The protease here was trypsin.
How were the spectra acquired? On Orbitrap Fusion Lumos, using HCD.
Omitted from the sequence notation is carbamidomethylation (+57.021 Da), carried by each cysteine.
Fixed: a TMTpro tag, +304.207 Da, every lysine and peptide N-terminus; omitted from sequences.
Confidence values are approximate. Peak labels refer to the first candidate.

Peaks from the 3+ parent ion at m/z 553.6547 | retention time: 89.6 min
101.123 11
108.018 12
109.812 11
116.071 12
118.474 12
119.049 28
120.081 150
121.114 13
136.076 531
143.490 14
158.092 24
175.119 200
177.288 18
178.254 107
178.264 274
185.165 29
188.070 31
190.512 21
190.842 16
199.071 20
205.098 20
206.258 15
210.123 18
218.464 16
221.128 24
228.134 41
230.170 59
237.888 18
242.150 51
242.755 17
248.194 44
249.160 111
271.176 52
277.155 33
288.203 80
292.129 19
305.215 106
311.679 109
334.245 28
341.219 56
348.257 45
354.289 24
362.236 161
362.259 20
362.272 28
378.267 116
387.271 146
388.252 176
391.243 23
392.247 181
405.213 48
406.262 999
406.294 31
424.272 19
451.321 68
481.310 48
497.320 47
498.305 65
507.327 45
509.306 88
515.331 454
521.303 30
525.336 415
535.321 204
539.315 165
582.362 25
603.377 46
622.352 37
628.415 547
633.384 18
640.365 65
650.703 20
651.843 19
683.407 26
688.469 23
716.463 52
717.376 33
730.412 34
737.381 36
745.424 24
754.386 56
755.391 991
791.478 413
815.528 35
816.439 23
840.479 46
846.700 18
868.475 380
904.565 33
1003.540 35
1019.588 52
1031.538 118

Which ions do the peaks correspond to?
y1 (175.119), y2 (288.203), y3 (387.271), y4 (515.331), y5 (628.415), y6 (791.478), y7 (904.565), y8 (1019.588), b1 (392.247), b2 (539.315), b3 (640.365), b4 (755.391), b5 (868.475), b6 (1031.538), y1-NH3 (158.092), y2-NH3 (271.176), y4-H2O (497.320), y4-NH3 (498.305), b2-H2O (521.303), b3-H2O (622.352), b4-H2O (737.381), a5 (840.479), a6 (1003.540), int QV (228.134), int IQ (242.150), int LY-CO (249.160), int LY (277.155), int IQV (341.219), int YIQ (405.213), immonium F (120.081), immonium Y (136.076), intact tag (305.215)

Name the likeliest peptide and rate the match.
SFTDLYIQVIR [high, 99%]